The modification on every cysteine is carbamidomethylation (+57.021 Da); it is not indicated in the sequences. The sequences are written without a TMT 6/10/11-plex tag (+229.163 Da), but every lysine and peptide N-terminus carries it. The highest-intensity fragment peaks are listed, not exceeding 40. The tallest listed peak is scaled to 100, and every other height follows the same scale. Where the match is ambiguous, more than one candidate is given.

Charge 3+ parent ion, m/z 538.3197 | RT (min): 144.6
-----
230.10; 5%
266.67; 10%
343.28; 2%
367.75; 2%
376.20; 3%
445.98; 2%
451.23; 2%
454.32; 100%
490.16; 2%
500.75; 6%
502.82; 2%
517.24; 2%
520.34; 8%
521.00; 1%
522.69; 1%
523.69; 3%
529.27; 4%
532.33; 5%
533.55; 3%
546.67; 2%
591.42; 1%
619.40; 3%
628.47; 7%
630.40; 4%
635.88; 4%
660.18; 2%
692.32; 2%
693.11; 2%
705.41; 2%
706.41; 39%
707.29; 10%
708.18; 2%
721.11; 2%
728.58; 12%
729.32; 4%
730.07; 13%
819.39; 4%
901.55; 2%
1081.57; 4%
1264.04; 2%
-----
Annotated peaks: {"y1 +K": 376.20, "y2++ +R": 266.67, "y5++ +LFD": 454.32, "y8++ +FTD": 635.88, "b1 +L": 343.28, "b4 +FTD": 706.41, "b5 +L": 819.39, "b7 +FD": 1081.57, "b8++ +R": 619.40, "y3-NH3": 630.40, "b4 isotope": 707.29}
Shortlist:
  LFTDLFDRK [firm]
Mods: only the fixed ones | Mass error: -1.1 ppm | Residues the ladder does not order: F2-D4, F6-D7

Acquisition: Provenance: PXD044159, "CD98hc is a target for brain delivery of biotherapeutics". The sample was taken from Homo sapiens. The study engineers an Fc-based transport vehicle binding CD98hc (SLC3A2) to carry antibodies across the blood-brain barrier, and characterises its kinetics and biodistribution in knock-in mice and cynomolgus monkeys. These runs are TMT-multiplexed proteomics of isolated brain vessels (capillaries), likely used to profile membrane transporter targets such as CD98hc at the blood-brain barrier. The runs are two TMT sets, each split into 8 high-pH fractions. Enzymatic digestion was performed using trypsin. Setup: Orbitrap Fusion, CID. Expect fragment mass errors of up to 0.5 m/z.